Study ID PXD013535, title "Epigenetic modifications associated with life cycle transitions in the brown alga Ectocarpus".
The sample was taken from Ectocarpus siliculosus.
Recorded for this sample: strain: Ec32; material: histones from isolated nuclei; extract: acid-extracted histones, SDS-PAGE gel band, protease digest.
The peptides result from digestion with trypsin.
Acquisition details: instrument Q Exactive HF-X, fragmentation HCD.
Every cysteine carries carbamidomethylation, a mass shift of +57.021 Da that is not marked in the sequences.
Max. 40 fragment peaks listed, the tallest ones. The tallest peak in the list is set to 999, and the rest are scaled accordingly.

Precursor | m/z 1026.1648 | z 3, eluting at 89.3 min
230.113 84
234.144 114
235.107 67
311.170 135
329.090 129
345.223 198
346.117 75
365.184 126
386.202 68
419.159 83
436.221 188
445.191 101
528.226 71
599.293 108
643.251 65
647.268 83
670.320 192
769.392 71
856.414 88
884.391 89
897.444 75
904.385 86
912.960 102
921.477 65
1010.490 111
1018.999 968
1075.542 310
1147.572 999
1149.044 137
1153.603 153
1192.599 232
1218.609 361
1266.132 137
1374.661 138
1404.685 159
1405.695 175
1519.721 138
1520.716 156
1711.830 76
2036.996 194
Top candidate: VTQGCFSFLPDLSDDQIKQQVAYAMSK (confident)
PTMs: only the fixed ones
Chemical formula: C135H210N34O44S2
Theoretical neutral mass: 3075.4682 Da
Precursor mass error: +1.4 ppm
Backbone bonds with an ion: 16 of 26
Protein: Multifunctional fusion protein (rbcS, D1J7D7)
Location: 3-29
Residues whose order the peaks leave open: V1-Q3, S7-F8, P10-D11, S13-I17, K18-Q19, S26-K27
Assignments:
  230.113 internal-TQ
  234.144 y2
  235.107 internal-FS
  311.170 b3-H2O
  346.117 internal-QGC
  365.184 y3
  386.202 b4
  436.221 y4
  528.226 b5-H2O
  599.293 y5
  670.320 y6
  769.392 y7
  856.414 y15^2+
  897.444 y8
  912.960 y16^2+
  1010.490 y18-NH3^2+
  1018.999 y18^2+
  1075.542 y19^2+
  1153.603 y10
  1192.599 y21^2+
  1266.132 y22^2+
  1374.661 y24^2+
  1711.830 y15
  2036.996 y18
Apparently also in the isolation window: AMTDLDWAPEFNTVDGLR (2+), giving y3 345.223, b4 419.159, b6 647.268, b8 904.385, y8 921.477, y10 1147.572, y11 1218.609, y12 1404.685, y13 1519.721